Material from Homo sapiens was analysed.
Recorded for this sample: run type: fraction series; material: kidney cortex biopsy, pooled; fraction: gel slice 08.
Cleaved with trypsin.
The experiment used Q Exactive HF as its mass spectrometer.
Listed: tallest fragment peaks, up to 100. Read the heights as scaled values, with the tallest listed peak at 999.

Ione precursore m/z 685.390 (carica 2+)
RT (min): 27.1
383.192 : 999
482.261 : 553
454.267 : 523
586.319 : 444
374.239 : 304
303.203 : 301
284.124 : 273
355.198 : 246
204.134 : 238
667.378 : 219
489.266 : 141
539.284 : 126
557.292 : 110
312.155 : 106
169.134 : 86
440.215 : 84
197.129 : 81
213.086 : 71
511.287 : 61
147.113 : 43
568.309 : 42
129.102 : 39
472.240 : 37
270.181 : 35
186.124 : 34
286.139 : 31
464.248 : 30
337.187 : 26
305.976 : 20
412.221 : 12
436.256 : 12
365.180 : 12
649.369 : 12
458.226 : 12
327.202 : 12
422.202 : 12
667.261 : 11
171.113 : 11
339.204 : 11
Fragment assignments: 147.113 = y1 | 355.198 = b3 | 412.221 = b4 | 667.378 = b7 | 129.102 = y1-18 | 337.187 = b3-18 | 649.369 = b7-18 | 327.202 = a3
Candidate sequences: {"KEPGLAAEVGSALK": "90%"}
Modifications: none | Elemental formula: C60H104N16O20 | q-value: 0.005 | Taxon: Homo sapiens | Precursor neutral mass: 1368.765 Da